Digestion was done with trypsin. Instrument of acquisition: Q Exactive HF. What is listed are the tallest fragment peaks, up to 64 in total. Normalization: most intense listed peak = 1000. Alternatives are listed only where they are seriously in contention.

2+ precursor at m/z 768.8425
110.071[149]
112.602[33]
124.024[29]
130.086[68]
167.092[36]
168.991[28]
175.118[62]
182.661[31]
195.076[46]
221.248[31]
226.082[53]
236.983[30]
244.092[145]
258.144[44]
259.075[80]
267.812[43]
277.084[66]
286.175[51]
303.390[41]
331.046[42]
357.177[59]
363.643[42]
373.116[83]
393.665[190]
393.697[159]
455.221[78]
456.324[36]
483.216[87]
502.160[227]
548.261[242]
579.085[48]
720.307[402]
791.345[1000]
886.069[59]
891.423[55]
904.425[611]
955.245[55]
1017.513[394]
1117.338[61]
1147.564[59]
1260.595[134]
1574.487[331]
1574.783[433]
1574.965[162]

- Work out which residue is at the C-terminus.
  R (arginine).

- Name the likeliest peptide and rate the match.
  EM(ox)NELIAGDNC(cam)VR
Match probability: 99%
Other candidates: none found

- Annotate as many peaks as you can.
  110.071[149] ?
112.602[33] ?
124.024[29] ?
130.086[68] ?
167.092[36] ?
168.991[28] ?
175.118[62] y1
182.661[31] ?
195.076[46] ?
221.248[31] ?
226.082[53] int. NE-H2O
236.983[30] ?
244.092[145] int. NE
258.144[44] ?
259.075[80] b2-H2O
267.812[43] ?
277.084[66] b2
286.175[51] ?
303.390[41] ?
331.046[42] ?
357.177[59] int. NEL
363.643[42] ?
373.116[83] b3-H2O
393.665[190] ?
393.697[159] ?
455.221[78] ?
456.324[36] ?
483.216[87] ?
502.160[227] b4-H2O
548.261[242] y4
579.085[48] ?
720.307[402] y6
791.345[1000] y7
886.069[59] ?
891.423[55] ?
904.425[611] y8
955.245[55] ?
1017.513[394] y9
1117.338[61] ?
1147.564[59] ?
1260.595[134] y11
1574.487[331] ?
1574.783[433] ?
1574.965[162] ?

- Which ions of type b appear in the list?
  b2.